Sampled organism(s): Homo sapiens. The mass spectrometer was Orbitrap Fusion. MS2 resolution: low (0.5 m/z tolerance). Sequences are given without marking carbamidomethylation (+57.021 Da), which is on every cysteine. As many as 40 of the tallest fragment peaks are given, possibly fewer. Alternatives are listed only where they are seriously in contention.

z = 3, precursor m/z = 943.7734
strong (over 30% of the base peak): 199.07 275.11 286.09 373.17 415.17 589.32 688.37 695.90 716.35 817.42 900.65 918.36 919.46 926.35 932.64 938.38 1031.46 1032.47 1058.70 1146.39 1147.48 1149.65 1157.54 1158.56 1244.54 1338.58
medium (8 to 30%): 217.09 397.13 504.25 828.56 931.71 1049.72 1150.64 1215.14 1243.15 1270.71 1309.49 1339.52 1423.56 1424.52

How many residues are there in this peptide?
Residues: 24.

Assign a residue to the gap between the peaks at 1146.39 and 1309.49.
With a residue mass of 163.06, tyrosine (Y) matches the gap of 163.10.

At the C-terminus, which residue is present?
Lysine (K)

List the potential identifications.
ESESVSK(+8)EEK(+8)EQNYDLTEVSESMK(+8), 0.99

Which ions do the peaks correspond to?
- b2-H2O, 199.07
- b2, 217.09
- y2, 286.09
- y3, 373.17
- b4-H2O, 415.17
- a5, 504.25
- y5, 589.32
- y6, 688.37
- y7, 817.42
- y8, 918.36
- y8 13C, 919.46
- y9, 1031.46
- y9 13C, 1032.47
- y10, 1146.39
- y10 13C, 1147.48
- y19^2 or b10, 1149.65
- y11, 1309.49
- b23^2, 1338.58
- y12, 1423.56
- y12 13C, 1424.52

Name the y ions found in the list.
y2, y3, y5, y6, y7, y8, y9, y10, y11 and y12.

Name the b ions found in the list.
b2 and b23.

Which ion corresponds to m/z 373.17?
m/z 373.17 corresponds to y3, i.e. the last 3 residues (SMK), charge 1+.

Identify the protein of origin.
Protein ecdysoneless homolog (ECD, O95905), residues 435 to 458.